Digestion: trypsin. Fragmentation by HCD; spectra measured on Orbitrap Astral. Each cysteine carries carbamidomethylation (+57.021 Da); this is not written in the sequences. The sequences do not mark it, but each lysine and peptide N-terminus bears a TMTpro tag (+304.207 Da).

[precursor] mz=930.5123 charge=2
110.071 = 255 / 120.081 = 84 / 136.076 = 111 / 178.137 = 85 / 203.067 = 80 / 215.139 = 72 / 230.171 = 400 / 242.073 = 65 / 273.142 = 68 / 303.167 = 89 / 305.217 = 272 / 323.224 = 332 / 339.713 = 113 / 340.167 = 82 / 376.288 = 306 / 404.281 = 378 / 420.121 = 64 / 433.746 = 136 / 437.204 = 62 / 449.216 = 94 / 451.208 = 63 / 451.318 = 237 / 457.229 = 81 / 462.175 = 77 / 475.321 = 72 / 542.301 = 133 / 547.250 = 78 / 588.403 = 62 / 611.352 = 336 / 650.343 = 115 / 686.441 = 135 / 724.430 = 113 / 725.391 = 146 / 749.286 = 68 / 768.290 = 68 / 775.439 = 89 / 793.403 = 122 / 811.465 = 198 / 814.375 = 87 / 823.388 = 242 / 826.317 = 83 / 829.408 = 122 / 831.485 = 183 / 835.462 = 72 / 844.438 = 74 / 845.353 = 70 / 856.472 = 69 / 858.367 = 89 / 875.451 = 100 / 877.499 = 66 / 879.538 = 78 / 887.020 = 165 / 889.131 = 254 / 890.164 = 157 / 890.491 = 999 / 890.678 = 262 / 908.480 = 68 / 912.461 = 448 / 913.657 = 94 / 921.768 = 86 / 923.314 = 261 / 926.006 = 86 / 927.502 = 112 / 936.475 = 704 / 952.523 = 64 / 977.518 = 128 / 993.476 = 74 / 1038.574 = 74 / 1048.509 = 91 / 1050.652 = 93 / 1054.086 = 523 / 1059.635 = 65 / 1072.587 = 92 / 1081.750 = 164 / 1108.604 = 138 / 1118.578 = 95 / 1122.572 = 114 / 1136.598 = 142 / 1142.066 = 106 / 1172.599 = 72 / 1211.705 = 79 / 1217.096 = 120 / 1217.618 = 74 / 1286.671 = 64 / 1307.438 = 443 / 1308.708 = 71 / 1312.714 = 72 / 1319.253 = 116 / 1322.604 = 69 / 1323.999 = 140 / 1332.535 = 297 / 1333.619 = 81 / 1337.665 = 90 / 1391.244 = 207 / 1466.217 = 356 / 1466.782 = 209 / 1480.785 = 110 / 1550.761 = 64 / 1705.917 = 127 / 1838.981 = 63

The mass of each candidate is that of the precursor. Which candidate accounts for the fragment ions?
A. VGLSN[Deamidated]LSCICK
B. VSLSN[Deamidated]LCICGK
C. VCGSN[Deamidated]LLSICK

Candidate C: VCGSN[Deamidated]LLSICK.

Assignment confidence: 0.90
Peaks accounted for: 376.288: a1 | 404.281: b1 | 451.318: y1 | 611.352: y2 | 724.430: y3 | 811.465: y4 | 823.388: b5 | 908.480: a6 | 936.475: b6 | 1118.578: b8-H2O | 1136.598: b8